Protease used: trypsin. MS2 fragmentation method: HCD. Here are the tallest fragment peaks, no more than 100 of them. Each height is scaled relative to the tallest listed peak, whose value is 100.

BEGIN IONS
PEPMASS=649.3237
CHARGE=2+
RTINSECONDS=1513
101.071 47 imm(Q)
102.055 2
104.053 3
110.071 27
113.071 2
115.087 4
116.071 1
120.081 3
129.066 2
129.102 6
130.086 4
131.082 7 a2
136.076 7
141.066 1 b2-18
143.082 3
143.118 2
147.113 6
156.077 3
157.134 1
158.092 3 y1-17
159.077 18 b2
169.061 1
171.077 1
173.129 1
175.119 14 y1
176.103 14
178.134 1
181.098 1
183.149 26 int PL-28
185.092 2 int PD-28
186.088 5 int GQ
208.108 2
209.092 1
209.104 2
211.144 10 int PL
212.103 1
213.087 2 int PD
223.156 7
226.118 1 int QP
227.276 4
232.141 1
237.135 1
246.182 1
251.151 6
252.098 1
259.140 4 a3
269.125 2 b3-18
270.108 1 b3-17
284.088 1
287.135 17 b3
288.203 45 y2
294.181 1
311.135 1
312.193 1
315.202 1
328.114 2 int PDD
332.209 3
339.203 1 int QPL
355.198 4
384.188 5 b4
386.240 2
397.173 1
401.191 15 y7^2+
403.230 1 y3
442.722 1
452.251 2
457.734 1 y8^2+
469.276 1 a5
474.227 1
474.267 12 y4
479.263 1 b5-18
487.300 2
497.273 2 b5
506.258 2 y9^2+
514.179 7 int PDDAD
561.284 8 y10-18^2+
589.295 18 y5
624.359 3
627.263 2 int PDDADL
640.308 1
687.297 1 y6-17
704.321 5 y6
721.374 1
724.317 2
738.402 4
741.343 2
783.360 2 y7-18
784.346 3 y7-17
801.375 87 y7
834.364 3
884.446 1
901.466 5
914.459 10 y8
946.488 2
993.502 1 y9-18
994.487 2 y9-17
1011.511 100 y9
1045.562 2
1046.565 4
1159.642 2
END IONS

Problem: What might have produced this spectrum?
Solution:
#1 TGQPLPDDADLR, 99%

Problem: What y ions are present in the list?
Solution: y1, y2, y3, y4, y5, y6, y7, y8 and y9.

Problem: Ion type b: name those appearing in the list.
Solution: b2, b3, b4 and b5.

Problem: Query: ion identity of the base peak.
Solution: m/z 1011.511 is identified as y9, representing the last 9 residues (PLPDDADLR), charge 1+.